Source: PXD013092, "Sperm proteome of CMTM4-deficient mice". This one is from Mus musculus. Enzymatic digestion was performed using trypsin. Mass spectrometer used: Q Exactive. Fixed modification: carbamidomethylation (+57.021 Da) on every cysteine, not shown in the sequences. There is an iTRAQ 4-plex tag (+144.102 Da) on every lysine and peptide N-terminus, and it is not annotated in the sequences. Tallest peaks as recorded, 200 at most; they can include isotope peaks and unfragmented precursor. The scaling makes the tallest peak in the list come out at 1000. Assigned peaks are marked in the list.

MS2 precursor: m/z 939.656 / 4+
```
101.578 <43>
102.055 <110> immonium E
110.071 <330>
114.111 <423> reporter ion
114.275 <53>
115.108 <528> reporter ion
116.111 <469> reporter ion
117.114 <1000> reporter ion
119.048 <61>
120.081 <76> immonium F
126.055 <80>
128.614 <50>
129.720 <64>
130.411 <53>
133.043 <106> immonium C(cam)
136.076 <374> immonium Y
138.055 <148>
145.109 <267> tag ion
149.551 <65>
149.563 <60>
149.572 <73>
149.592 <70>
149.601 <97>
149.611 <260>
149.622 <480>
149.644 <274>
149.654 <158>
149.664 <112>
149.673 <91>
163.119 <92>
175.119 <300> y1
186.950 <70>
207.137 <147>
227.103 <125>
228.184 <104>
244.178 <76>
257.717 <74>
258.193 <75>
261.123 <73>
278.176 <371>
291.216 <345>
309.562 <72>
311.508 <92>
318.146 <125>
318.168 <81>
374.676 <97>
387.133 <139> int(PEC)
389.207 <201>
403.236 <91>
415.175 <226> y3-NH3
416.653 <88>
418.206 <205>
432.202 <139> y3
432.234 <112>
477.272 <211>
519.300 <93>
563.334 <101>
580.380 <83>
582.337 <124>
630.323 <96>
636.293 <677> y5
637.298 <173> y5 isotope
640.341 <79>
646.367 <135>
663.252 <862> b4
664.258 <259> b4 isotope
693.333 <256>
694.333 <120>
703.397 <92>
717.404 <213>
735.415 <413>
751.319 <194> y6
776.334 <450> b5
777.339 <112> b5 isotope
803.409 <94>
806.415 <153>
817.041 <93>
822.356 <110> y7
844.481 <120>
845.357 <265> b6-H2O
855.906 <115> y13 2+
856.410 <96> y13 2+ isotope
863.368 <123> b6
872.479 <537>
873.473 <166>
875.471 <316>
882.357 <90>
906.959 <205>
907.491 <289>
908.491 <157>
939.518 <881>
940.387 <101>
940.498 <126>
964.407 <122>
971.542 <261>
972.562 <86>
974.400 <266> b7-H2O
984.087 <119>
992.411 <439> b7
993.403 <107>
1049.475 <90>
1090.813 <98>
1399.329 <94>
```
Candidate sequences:
1. NECDISEVCTGYSPECPKDEFQAN[+0.9840]GFPCR: 90%
Modifications: deamidation on N24
Explained intensity: 42%
Bond coverage: 10 of 28
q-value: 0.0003
Protein: Disintegrin and metalloproteinase domain-containing protein 7 (Adam7, O35227)
Protein positions: 464-492
Residues whose order the peaks leave open: N1-D4, V8-C16, P17-Q22, G25-F26, P27-C28